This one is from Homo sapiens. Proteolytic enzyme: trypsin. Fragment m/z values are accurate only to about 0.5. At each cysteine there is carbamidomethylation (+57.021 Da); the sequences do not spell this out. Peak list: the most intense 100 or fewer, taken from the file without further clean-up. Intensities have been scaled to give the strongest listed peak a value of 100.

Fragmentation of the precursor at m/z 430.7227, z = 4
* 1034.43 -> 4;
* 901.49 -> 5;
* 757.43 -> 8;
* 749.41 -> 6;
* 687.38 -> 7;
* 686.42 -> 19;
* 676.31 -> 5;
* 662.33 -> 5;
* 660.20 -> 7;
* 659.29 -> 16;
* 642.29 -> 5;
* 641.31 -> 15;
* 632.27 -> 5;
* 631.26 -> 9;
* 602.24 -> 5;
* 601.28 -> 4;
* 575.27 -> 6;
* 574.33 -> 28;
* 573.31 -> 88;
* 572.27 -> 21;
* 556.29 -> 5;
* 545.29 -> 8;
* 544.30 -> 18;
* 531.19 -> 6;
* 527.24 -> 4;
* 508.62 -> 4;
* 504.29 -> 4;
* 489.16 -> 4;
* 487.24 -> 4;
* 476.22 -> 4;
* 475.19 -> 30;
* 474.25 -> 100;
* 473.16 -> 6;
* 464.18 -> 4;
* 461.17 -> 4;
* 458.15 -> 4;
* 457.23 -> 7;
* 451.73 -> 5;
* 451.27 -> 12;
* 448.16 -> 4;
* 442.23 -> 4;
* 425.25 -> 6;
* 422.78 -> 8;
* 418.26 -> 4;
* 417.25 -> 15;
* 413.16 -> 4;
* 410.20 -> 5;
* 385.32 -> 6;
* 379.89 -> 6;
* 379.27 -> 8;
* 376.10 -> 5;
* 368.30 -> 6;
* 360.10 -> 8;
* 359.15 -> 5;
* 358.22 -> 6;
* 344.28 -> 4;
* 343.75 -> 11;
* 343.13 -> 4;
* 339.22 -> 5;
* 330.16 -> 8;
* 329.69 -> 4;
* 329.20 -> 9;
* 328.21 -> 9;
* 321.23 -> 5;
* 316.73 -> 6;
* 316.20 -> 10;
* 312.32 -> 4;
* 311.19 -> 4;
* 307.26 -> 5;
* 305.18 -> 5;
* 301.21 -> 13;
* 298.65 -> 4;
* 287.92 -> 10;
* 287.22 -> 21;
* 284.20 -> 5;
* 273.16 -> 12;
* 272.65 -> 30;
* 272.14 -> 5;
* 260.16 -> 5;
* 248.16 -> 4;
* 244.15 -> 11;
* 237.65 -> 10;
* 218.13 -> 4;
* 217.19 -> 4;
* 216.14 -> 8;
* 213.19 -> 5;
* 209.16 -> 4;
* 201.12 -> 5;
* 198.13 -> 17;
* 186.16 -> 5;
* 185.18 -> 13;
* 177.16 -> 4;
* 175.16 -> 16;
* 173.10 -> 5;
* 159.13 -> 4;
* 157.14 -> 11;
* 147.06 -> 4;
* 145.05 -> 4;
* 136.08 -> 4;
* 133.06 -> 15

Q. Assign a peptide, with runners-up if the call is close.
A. GGPRGFSCGSAIVGGGKR, almost certain, 99%

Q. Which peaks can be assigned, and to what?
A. 157.14: y1-H2O, 175.16: y1, 237.65: y5 2+, 301.21: y10 3+, 343.75: y7 2+, 379.27: y8 2+, 417.25: y4, 418.26: y4 M+1, 422.78: y9 2+, 425.25: b5, 451.27: y10 2+, 457.23: y5-NH3, 474.25: y5, 475.19: y5 M+1, 544.30: a6, 556.29: y6-NH3, 572.27: b6, 573.31: y6, 631.26: a7, 641.31: b7-H2O, 659.29: b7, 660.20: b7 M+1, 686.42: y7, 687.38: y7 M+1, 757.43: y8, 901.49: y10, 1034.43: b11

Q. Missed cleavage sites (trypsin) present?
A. 2 skipped, after R4 and K17.

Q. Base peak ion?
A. The annotation at m/z 474.25 is y5, which stands for the last 5 residues (GGGKR), charge 1+.

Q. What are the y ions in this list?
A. y1, y4, y5, y6, y7, y8, y9 and y10.